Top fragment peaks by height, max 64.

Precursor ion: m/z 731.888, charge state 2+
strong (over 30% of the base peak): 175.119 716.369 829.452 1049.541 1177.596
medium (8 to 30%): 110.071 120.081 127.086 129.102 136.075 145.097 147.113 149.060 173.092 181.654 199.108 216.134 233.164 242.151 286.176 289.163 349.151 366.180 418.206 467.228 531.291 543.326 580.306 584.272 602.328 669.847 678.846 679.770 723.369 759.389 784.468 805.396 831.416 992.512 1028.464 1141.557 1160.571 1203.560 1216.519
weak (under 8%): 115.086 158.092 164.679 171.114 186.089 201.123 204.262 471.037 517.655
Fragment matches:
175.119  y1 +R
289.163  y2 +N
418.206  y3 +E
531.291  y4 +L
602.328  y5 +A
716.369  y6 +N
829.452  y7 +L
992.512  y8 +Y
1049.541  y9 +G
1177.596  y10 +Q
173.092  b2 +TA
286.176  b3 +I
158.092  y1-NH3
1160.571  y10-NH3
580.306  y10-H2O(2+)
145.097  a2
723.369  precursor-NH3(2+)
186.089  int(QG)
242.151  int(IQ)
349.151  int(QGY)
136.075  Y immonium
Putative peptide: TAIQGYLNALENR (very strong, 99%)
Modified residues: none | Theoretical neutral mass: 1461.7576 Da | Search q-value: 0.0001 | Protein's organism: Mycobacterium tuberculosis | Precursor neutral mass: 1461.761 Da

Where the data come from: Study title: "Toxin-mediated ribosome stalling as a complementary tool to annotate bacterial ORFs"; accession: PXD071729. The sample material stems from Mycobacterium tuberculosis H37Rv. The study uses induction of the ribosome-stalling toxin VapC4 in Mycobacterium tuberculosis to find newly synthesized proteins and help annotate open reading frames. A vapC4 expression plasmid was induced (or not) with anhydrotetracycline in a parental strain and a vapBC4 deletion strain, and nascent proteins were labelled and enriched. Digestion was done with trypsin. The measurements were made on Orbitrap Eclipse.